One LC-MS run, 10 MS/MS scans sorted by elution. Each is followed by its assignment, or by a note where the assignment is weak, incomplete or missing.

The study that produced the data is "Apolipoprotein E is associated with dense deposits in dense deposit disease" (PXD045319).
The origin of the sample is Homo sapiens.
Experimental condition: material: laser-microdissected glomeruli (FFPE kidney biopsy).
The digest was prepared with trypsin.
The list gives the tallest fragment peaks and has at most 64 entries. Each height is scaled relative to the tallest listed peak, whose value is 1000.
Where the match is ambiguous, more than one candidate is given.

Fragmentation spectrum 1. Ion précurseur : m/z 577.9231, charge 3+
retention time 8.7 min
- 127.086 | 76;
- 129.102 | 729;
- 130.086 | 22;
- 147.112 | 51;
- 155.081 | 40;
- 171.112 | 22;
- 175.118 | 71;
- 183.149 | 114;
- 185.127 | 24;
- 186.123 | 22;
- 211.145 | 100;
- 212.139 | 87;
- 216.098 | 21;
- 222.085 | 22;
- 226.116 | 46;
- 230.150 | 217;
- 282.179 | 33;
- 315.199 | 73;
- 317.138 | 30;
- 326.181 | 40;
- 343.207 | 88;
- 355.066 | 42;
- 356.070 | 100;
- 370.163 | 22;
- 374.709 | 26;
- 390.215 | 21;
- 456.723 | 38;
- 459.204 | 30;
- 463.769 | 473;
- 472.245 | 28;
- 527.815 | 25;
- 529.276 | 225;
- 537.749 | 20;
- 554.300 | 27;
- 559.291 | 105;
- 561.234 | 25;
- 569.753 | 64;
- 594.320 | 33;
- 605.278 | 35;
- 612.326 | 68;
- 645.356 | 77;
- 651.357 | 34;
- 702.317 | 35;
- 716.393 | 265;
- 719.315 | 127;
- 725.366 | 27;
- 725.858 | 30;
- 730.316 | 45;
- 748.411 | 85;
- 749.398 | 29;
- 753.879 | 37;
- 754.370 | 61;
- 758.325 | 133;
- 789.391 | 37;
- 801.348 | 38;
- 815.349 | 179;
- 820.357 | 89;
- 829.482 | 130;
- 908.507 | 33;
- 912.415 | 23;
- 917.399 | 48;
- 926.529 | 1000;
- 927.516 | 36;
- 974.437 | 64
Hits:
- C(cam)RPN(deam)TQGPTC(cam)SEPAR - 0.50
- C(cam)RPNTQ(deam)GPTC(cam)SEPAR - 0.45
The doubt is over which residue is modified.
Protein: Laminin subunit alpha-5 (LAMA5, O15230)
Protein positions: 850-864
Measured neutral mass: 1730.747 Da
Peak assignments under the best match: b7 at 815.349; b6 at 758.325; y6 at 719.315; y5 at 559.291; y7 at 820.357; y3 at 343.207; y1 at 175.118; y9 at 974.437; y8 at 917.399; y3-17 at 326.181; b2 at 317.138; y8^2 at 459.204; y4 at 472.245; b8 at 912.415

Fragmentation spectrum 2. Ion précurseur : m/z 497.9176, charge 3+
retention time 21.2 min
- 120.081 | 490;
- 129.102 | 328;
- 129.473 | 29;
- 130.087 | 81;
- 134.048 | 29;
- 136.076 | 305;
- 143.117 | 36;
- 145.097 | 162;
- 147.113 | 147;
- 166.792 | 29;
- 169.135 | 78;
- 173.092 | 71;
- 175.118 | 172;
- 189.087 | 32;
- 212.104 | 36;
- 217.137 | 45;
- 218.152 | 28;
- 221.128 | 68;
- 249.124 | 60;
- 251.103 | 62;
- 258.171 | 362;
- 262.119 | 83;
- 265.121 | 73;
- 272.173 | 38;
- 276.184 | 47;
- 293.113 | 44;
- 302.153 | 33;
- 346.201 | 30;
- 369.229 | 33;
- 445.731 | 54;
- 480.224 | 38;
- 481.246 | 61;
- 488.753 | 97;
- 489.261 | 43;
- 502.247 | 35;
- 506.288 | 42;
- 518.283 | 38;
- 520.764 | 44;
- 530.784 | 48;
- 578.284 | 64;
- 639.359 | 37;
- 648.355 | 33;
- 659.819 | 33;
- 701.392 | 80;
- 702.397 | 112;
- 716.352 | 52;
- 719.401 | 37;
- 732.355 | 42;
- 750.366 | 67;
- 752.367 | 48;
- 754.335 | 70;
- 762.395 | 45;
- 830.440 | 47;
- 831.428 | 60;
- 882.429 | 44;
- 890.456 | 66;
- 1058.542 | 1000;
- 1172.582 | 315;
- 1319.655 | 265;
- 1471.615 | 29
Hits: no confident match
Measured neutral mass: 1490.731 Da

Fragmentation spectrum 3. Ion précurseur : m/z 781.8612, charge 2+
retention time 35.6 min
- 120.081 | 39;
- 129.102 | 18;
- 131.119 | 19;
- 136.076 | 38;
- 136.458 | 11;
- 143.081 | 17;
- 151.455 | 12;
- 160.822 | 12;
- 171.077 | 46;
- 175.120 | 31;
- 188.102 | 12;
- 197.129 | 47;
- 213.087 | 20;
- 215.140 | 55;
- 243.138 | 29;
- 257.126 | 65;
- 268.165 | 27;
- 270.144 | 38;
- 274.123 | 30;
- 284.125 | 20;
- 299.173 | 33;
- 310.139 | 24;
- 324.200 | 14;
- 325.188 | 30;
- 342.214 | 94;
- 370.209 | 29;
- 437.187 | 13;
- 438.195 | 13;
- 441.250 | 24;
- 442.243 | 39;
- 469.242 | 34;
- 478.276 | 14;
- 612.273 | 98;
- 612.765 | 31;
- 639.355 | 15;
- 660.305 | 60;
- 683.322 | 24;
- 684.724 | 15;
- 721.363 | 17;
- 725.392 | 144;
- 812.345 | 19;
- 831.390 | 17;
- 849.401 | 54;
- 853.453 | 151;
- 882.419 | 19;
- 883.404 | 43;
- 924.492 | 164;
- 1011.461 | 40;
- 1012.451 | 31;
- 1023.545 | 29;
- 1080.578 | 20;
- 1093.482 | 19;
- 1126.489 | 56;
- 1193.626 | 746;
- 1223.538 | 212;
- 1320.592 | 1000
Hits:
- ELPPDQ(deam)AEYC(cam)IAR - 0.85
Backbone bonds with an ion: 6 of 12
Measured neutral mass: 1561.708 Da
Stretches of unproven order: E1-L2, A7-A12
Peak assignments: y11 at 1320.592; y10 at 1223.538; y10^2 at 612.273; y3-17 at 342.214; y9 at 1126.489; a2 at 215.140; y8 at 1011.461; imm. Y at 136.076; y1 at 175.120; internal C(cam)I at 274.123; b2 at 243.138; internal PPD at 310.139; internal PD at 213.087; y7 at 882.419; internal YC(cam)I at 437.187

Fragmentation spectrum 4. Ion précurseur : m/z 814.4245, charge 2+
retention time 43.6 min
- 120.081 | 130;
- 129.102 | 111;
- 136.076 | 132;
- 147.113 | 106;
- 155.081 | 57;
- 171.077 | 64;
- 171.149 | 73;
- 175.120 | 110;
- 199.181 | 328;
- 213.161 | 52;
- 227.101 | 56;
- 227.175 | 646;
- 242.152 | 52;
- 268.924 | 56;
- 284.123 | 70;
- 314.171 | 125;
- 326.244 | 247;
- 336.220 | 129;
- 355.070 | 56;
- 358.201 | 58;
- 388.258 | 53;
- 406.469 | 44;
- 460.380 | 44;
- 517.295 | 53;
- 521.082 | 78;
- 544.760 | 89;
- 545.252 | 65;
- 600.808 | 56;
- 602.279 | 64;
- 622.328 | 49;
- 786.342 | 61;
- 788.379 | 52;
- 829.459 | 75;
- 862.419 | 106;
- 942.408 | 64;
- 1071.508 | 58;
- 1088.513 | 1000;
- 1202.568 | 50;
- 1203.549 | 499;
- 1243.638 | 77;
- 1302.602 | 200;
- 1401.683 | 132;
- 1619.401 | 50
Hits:
- LLVVDPETDEQ(deam)LQK - 0.90
- LLVVDPETDEQLQ(deam)K - 0.05
The doubt is over which residue is modified.
Backbone bonds with an ion: 8 of 13
Protein: Na(+)/H(+) exchange regulatory cofactor NHE-RF1 (NHERF1, O14745)
Protein positions: 88-101
Measured neutral mass: 1626.834 Da
Stretches of unproven order: P6-E7, T8-E10, L12-Q13
Peak assignments under the best match: y9 at 1088.513; b2 at 227.175; y10 at 1203.549; a2 at 199.181; b3 at 326.244; y11 at 1302.602; y12 at 1401.683; internal VVD at 314.171; y1-18 at 129.102; y1 at 147.113; y7 at 862.419; y9^2 at 544.760; y10^2 at 602.279; internal PE at 227.101; y4 at 517.295; y3 at 388.258; internal LQ at 242.152; internal LV at 213.161

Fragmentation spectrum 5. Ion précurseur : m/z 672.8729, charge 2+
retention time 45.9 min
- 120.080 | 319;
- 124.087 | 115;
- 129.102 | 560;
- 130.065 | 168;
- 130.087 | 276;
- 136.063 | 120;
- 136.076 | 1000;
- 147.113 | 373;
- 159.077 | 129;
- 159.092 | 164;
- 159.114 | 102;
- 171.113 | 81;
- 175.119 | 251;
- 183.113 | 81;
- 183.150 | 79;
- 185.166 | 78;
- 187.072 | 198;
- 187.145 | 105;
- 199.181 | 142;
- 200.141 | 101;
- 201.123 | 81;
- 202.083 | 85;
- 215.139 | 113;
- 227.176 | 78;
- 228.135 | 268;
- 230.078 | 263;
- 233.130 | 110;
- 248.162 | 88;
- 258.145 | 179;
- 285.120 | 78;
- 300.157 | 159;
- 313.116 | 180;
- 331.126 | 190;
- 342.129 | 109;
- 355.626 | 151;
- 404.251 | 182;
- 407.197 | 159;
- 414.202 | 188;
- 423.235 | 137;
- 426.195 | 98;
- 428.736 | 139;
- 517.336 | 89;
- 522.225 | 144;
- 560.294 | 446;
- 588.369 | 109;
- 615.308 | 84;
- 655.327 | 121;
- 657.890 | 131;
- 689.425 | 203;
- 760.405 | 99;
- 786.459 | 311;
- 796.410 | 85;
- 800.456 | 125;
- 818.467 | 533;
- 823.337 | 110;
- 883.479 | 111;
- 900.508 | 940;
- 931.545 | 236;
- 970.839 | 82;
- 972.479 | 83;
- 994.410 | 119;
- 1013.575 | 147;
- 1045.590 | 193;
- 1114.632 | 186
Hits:
- DALNIETAIK(fo)TK - 0.90
Backbone bonds with an ion: 10 of 11
Measured neutral mass: 1343.731 Da
Stretches of unproven order: D1-A2
Peak assignments: y1-18 at 129.102; y7 at 818.467; y1 at 147.113; y1-17 at 130.087; y8 at 931.545; y6 at 689.425; b2 at 187.072; y9 at 1045.590; b4 at 414.202; y3 at 404.251; b3 at 300.157; a2 at 159.077; y7-18 at 800.456; y5 at 588.369; y4 at 517.336; y2 at 248.162

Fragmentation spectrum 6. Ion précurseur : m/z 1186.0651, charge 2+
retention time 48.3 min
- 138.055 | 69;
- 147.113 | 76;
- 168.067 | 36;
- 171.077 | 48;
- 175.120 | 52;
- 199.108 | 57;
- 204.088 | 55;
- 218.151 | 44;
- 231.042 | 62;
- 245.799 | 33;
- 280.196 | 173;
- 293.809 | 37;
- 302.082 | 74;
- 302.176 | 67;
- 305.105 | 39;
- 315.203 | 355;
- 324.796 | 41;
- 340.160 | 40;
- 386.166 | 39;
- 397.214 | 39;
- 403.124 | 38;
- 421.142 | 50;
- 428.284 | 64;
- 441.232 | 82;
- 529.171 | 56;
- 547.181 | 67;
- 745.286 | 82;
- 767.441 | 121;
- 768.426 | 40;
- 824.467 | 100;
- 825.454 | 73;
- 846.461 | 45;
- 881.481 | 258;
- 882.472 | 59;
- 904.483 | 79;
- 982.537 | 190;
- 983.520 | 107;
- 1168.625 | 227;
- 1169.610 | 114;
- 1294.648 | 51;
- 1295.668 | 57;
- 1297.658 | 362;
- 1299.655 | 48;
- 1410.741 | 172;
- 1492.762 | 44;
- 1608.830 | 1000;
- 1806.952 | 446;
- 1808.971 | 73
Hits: none found
Measured neutral mass: 2370.116 Da

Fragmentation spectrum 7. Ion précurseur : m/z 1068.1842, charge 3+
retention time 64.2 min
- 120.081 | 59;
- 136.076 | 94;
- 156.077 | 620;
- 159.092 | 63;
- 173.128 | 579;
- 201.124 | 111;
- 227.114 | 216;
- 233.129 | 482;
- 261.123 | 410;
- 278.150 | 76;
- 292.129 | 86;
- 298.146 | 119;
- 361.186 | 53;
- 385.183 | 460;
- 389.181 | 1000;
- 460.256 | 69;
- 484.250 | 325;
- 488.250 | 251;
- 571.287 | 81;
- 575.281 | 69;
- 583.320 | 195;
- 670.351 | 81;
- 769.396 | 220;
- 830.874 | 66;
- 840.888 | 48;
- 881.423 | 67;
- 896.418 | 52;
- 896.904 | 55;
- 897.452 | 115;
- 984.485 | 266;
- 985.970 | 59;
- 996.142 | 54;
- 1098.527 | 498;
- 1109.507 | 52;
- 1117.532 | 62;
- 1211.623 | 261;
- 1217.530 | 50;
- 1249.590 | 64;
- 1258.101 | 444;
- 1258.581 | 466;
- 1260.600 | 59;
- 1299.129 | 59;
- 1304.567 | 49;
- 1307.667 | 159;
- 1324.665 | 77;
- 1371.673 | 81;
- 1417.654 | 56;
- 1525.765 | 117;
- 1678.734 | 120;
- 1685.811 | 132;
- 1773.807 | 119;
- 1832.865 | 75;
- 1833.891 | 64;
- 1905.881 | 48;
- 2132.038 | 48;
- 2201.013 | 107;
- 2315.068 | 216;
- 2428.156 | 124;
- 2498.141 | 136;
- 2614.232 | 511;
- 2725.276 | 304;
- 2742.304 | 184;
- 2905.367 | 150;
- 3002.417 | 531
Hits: unidentified
Measured neutral mass: 3201.531 Da

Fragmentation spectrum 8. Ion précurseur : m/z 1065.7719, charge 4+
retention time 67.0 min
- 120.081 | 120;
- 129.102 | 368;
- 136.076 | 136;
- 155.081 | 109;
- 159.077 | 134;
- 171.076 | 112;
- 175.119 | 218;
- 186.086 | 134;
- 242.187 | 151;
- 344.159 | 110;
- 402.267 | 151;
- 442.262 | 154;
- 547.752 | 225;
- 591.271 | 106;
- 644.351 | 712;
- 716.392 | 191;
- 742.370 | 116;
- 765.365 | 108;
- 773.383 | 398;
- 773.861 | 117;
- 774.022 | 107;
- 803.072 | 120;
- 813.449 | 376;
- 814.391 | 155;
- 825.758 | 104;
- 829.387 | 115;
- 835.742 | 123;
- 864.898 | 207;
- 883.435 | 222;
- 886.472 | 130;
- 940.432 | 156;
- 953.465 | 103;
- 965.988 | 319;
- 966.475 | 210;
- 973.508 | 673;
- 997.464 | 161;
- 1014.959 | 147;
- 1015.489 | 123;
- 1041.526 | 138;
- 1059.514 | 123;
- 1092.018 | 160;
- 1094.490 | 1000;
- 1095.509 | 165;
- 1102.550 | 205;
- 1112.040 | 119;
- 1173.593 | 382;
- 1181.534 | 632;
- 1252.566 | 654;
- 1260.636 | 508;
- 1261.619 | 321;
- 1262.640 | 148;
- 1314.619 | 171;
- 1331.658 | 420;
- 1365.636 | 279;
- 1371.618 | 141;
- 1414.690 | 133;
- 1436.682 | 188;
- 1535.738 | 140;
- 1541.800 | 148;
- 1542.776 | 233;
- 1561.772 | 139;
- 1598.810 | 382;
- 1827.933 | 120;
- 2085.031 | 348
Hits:
- KLS(ph)YEIPTEEGGDRYPLPGHLASAGPLASAESLEPVSWR - 0.85
Backbone bonds with an ion: 17 of 38
Protein: Tensin-2 (TNS2, Q63HR2)
Protein positions: 843-881
Measured neutral mass: 4259.058 Da
Stretches of unproven order: K1-L2, S3-I6, P7-L17, P18-G19, A22-A24, P26-L27, P35-W38
Peak assignments: y5 at 644.351; y8 at 973.508; b10-18 at 1252.566; y11 at 1260.636; y12 at 1331.658; y6 at 773.383; y10 at 1173.593; y15 at 1598.810; b7-98 at 813.449; b19-98 at 2085.031; b17-98^2 at 965.988; y1 at 175.119; y9 at 1102.550; b6-98 at 716.392; y12-17 at 1314.619; b19^2 at 1092.018; b6 at 814.391; b2 at 242.187; y14 at 1541.800; b17^2 at 1014.959; b29-17^2 at 1535.738; imm. Y at 136.076; internal AS at 159.077; y7 at 886.472; y21-17^2 at 1059.514; y18 at 1827.933; internal PG at 155.081; b20^3 at 774.022

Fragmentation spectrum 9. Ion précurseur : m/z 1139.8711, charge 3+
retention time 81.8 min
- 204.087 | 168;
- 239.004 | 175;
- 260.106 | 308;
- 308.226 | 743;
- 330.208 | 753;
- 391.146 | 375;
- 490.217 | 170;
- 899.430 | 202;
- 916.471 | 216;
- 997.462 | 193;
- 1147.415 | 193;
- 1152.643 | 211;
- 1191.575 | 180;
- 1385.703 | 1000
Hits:
- VC(cam)MVPMETSNLYLFDETPVC(cam)IETETAPLR as its M+2 isotope - 0.60
Measured neutral mass: 3416.591 Da (M+2 peak)
Peak assignments: y12 at 1385.703; b3 at 391.146; b2 at 260.106; y8 at 916.471; b4 at 490.217

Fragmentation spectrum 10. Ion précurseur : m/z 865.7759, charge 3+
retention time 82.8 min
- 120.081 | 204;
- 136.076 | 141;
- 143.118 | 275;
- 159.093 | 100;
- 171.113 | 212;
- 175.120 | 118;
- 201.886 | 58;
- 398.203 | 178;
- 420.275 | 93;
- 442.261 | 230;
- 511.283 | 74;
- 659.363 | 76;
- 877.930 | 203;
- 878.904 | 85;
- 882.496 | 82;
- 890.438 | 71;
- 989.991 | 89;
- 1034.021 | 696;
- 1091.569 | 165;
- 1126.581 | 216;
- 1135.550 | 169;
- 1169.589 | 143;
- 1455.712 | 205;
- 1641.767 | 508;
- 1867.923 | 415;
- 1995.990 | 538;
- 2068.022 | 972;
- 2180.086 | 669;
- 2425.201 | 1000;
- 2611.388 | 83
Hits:
- AVSSAIAQLLGEVAQGNENYAGIAAR with a sodium ion in place of a proton (+21.982 Da); the site is not settled - 0.40
Measured neutral mass: 2594.306 Da
Peak assignments: y24 at 2425.201; y20^2 at 1034.021; y21 at 2180.086; y19 at 1995.990; y16 at 1641.767; y18 at 1867.923; a2 at 143.118; b2 at 171.113; y14 at 1455.712; y17^2 at 877.930; b5-18 at 398.203; y23^2 at 1169.589; imm. Y at 136.076; y1 at 175.120; y19-17^2 at 989.991; b6-18 at 511.283